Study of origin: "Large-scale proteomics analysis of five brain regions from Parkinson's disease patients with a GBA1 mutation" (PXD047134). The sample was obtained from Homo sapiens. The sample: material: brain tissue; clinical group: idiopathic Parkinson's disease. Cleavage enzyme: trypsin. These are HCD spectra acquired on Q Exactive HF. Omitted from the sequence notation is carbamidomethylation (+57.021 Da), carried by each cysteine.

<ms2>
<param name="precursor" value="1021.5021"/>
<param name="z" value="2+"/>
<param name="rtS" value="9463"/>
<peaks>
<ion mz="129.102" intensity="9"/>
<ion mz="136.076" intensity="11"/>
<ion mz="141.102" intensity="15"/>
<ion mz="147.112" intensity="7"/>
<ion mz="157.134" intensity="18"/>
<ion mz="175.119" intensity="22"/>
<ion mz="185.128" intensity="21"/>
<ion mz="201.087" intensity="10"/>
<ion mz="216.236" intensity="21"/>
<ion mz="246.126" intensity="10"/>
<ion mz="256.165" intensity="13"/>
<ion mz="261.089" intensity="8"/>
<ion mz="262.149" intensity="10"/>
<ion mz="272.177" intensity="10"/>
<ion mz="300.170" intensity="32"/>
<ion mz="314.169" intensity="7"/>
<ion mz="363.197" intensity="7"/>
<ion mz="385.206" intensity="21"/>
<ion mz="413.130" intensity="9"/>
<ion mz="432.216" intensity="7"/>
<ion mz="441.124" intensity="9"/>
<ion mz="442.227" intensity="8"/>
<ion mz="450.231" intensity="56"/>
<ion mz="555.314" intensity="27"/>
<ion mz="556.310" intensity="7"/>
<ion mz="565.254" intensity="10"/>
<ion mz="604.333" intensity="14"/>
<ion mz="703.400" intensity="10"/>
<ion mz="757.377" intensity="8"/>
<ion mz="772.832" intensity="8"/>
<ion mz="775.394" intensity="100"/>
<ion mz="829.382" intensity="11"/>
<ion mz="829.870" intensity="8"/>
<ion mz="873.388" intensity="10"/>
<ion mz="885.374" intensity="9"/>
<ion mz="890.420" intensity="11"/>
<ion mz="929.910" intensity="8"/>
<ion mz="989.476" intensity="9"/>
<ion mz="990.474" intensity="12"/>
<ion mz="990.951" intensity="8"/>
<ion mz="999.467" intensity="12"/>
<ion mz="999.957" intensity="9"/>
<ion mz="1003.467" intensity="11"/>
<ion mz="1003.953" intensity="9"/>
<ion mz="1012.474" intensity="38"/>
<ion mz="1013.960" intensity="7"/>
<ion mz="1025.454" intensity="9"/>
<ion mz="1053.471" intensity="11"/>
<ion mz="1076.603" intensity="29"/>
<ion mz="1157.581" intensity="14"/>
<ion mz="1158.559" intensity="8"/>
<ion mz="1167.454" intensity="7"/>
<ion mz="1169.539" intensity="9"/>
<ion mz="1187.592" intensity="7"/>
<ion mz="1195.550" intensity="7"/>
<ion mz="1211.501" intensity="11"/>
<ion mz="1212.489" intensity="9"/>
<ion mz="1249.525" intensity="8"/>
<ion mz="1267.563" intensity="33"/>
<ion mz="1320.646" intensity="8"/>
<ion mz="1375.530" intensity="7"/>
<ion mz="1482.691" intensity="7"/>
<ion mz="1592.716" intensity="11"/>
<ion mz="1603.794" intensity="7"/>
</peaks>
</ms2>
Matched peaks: {"y1-H2O": 129.102, "Y immonium": 136.076, "y1": 147.112, "a2": 272.177, "b2": 300.170, "y6": 604.333, "y7": 703.400, "y10": 1076.603}
Match: IWMEYDQPLYVGSAELK (confidence 85%)
Modified residues: none | Formula: C95H140N20O28S | Theoretical neutral mass: 2040.9867 Da | Share of listed intensity explained: 14% | Protein match: Contactin-associated protein 1 (CNTNAP1, P78357) | Location: 907-923 | Measured neutral mass: 2040.990 Da | Peptide ends: one end was not made by the enzyme | Order taken from the database: I1-W2, M3-Q7, P8-Y10, G12-L16